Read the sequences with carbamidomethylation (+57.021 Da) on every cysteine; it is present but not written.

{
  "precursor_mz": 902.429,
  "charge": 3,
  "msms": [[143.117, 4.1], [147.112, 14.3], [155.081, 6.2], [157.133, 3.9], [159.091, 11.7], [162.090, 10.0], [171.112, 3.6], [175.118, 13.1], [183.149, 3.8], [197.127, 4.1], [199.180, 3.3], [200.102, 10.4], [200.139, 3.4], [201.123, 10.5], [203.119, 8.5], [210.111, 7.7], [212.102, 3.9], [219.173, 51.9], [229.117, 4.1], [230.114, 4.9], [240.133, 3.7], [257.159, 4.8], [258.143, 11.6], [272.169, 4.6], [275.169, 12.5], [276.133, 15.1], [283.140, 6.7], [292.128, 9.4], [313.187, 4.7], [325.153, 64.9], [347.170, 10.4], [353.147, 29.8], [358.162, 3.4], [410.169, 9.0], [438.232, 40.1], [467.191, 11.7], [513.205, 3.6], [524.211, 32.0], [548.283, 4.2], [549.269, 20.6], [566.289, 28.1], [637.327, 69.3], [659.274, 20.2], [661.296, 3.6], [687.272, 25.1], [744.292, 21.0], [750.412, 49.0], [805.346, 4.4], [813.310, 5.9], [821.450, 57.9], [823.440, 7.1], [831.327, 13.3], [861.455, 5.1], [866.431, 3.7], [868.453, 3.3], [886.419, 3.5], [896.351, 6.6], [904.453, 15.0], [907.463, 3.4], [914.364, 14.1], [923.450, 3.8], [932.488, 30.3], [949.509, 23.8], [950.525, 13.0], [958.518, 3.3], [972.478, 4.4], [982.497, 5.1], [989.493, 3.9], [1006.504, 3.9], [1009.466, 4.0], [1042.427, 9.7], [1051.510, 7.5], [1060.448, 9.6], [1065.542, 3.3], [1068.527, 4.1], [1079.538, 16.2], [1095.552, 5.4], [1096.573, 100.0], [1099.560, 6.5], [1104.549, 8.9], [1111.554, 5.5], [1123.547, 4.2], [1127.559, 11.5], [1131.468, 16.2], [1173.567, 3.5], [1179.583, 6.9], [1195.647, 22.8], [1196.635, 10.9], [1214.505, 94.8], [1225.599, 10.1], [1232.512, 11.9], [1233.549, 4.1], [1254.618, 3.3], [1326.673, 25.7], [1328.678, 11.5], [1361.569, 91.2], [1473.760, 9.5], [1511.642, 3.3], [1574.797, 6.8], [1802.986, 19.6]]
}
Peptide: [Delta:H(2)C(2)]-YYGGGYGSTQATFMVFQALAQYQK
Confidence in the match: high, 85%
Competing matches: n/a
Calculated mass: 2704.2632 Da
Explained intensity: 73%
Measured neutral mass: 2704.265 Da
What each peak is: y1 at 147.112, a1 at 162.090, int QA at 200.102, int TQ-H2O at 212.102, int TQ at 230.114, y2-H2O at 257.159, y2-NH3 at 258.143, y2 at 275.169, int FQ at 276.133, int QY at 292.128, int QAL at 313.187, a2 at 325.153, int FQA at 347.170, b2 at 353.147, b3 at 410.169, y3 at 438.232, b4 at 467.191, b5 at 524.211, y4-H2O at 548.283, y4-NH3 at 549.269, y4 at 566.289, y5 at 637.327, a6 at 659.274, b6 at 687.272, b7 at 744.292, y6 at 750.412, b8-H2O at 813.310, y7 at 821.450, b8 at 831.327, b9-H2O at 914.364, y8-NH3 at 932.488, y8 at 949.509, y17-H2O(2+) at 972.478, b10-H2O at 1042.427, y9-NH3 at 1079.538, y9 at 1096.573, b11 at 1131.468, y10 at 1195.647, b12-H2O at 1214.505, b12 at 1232.512, y11 at 1326.673, b13-H2O at 1361.569, y12 at 1473.760, y13 at 1574.797

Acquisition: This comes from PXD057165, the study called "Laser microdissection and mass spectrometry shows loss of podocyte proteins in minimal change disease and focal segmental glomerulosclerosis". The sample is from Homo sapiens. Observational proteomic study comparing podocyte proteins in laser-microdissected glomeruli from kidney biopsies of adults with minimal change disease and primary focal segmental glomerulosclerosis against membranous nephropathy (proteinuric control) and time-zero kidney transplant biopsies (nonproteinuric control). Each case was processed and analysed separately by label-free LC-MS/MS. Sample details: material: kidney glomeruli (laser-microdissected, FFPE biopsy); clinical group: membranous nephropathy. For digestion, trypsin was used. Instrument of acquisition: Q Exactive.